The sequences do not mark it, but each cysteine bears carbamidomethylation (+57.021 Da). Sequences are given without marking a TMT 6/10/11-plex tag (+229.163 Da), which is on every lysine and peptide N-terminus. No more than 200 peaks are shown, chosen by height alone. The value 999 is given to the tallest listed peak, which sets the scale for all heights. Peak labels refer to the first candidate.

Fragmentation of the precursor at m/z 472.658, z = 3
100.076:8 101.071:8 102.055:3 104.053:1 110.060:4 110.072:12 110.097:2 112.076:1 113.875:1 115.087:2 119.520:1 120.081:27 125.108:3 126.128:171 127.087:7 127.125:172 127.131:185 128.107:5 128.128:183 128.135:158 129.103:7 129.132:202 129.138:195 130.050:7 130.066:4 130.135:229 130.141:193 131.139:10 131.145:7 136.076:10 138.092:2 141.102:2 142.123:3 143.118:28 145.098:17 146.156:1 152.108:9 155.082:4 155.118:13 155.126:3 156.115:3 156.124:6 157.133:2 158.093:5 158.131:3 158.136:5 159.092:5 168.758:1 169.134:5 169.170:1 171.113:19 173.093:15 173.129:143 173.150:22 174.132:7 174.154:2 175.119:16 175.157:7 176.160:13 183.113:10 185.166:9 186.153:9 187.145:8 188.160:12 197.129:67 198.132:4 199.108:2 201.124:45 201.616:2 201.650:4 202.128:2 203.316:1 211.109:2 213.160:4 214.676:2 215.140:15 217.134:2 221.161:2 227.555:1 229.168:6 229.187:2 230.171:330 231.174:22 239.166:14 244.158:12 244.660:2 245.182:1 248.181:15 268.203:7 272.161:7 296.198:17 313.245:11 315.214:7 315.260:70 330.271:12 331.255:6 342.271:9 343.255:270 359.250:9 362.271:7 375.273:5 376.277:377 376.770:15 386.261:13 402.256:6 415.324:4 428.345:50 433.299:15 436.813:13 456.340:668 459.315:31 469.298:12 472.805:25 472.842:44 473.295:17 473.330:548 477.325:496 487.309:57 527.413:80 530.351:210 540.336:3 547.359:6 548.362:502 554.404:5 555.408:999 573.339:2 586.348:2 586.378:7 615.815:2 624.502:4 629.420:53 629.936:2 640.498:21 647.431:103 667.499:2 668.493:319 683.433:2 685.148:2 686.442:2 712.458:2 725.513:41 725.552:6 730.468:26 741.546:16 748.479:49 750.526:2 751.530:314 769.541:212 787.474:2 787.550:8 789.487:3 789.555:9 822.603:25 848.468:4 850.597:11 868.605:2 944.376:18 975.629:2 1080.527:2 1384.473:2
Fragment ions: 555.408 b3+, 456.340 b2+, 548.362 y3+, 477.325 y2+, 376.277 y1+, 230.171 cleaved tag, 668.493 b4+, 751.530 b5-H2O+, 343.255 b1+, 130.135 reporter ion, 769.541 b5+, 530.351 y3-H2O+, 129.132 reporter ion, 129.138 reporter ion, 130.141 reporter ion, 127.131 reporter ion, 128.128 reporter ion, 127.125 reporter ion, 126.128 reporter ion, 128.135 reporter ion, 173.129 int(TV-CO), 647.431 y4+, 527.413 a3+, 315.260 a1+, 197.129 int(IT-H2O), 629.420 y4-H2O+, 428.345 a2+, 748.479 y5+, 201.124 int(TV), 459.315 y2-H2O+, 143.118 int(VA-CO), 730.468 y5-H2O+, 231.174 cleaved tag isotope, 640.498 a4+, 171.113 int(VA), 145.098 int(AT-CO), 741.546 a5+, 173.093 int(AT), 215.140 int(IT), 239.166 y2++, 850.597 b6-H2O+, 131.139 reporter ion, 183.113 int(TV-H2O), 359.250 y1-NH3+, 185.166 int(LV-CO), 187.145 int(IT-CO), 272.161 int(TVA), 174.132 int(TV-CO) isotope, 315.214 y4-H2O++, 131.145 reporter ion, 155.082 int(AT-H2O), 198.132 int(IT-H2O) isotope, 213.160 int(LV), 868.605 b6+, 202.128 int(TV) isotope
Likeliest peptide: LLVITVATK (weak, 50%); else LLVLTVATK (weak, 50%)
Mass alone cannot separate the I and L versions.
Observed mass: 1414.952 Da

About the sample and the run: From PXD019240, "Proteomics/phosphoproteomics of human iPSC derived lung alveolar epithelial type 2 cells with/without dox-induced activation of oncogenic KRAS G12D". Sample species: Homo sapiens. Experimental condition: strain: iPSC line with NKX2-1 GFP and SFTPC tdTomato reporters; material: iPSC-derived alveolar epithelial type 2 cells; genotype: doxycycline-inducible KRAS G12D in AAVS1; extract: whole proteome; tmt mix: doxycycline vs vehicle. Proteins were cut into peptides with trypsin. MS/MS acquired on Q Exactive HF-X. Fragment m/z values are singly charged equivalents where a charge could be assigned, and as recorded otherwise.